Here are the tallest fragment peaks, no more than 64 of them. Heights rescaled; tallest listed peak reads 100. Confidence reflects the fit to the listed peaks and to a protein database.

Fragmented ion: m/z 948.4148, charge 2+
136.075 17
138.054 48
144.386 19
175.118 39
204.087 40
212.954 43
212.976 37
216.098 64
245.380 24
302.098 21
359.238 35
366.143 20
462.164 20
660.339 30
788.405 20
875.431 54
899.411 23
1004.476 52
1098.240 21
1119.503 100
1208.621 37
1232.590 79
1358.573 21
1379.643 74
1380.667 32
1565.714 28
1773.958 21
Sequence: SQDGEFLDESQWDLAR
Conf.: probable
Mods: none | Chemical formula: C81H118N22O31 | Theoretical neutral mass: 1894.8333 Da | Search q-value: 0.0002 | From protein: ATP binding cassette subfamily D member 4 (ABCD4, A0AAA9TQG4) | Protein positions: 400-415
Interpreted peaks: 175.118 y1+, 216.098 b2+, 302.098 DGE internal, 359.238 y3+, 660.339 y5+, 788.405 y6+, 875.431 y7+, 1004.476 y8+, 1119.503 y9+, 1232.590 y10+, 1379.643 y11+, 1565.714 y13+

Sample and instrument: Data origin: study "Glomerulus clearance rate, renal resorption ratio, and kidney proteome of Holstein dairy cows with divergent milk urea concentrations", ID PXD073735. The sample derives from Bos taurus. Sample details: strain: German Holstein; material: kidney cortex and medulla; medium: total mixed ration, 15% crude protein. enzyme=trypsin. Data acquired on Q Exactive HF.